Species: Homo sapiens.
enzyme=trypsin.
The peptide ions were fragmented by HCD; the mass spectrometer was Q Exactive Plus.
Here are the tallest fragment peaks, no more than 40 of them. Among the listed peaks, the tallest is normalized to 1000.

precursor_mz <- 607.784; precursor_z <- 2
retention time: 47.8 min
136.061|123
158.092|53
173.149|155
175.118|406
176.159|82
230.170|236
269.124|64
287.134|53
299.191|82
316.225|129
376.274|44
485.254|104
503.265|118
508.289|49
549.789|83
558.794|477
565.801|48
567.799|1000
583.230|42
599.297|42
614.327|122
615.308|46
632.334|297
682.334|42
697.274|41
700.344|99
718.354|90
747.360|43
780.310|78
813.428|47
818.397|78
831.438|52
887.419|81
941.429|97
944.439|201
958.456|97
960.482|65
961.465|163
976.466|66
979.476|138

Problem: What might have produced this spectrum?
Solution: [TMT6plex]-S[Phospho]ADNTLER
Confidence in the match: confident, 99%
Lower-ranked matches: none

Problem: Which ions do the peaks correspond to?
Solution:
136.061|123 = unassigned
158.092|53 = y1-NH3
173.149|155 = unassigned
175.118|406 = y1
176.159|82 = unassigned
230.170|236 = cleaved tag
269.124|64 = unassigned
287.134|53 = y2-NH3
299.191|82 = unassigned
316.225|129 = unassigned
376.274|44 = unassigned
485.254|104 = b3-H3PO4
503.265|118 = unassigned
508.289|49 = unassigned
549.789|83 = unassigned
558.794|477 = prec-H3PO4 2+
565.801|48 = unassigned
567.799|1000 = unassigned
583.230|42 = b3
599.297|42 = b4-H3PO4
614.327|122 = y5-H2O
615.308|46 = y5-NH3
632.334|297 = y5
682.334|42 = unassigned
697.274|41 = b4
700.344|99 = b5-H3PO4
718.354|90 = unassigned
747.360|43 = y6
780.310|78 = b5-H2O
813.428|47 = b6-H3PO4
818.397|78 = y7
831.438|52 = unassigned
887.419|81 = unassigned
941.429|97 = unassigned
944.439|201 = unassigned
958.456|97 = unassigned
960.482|65 = unassigned
961.465|163 = unassigned
976.466|66 = unassigned
979.476|138 = unassigned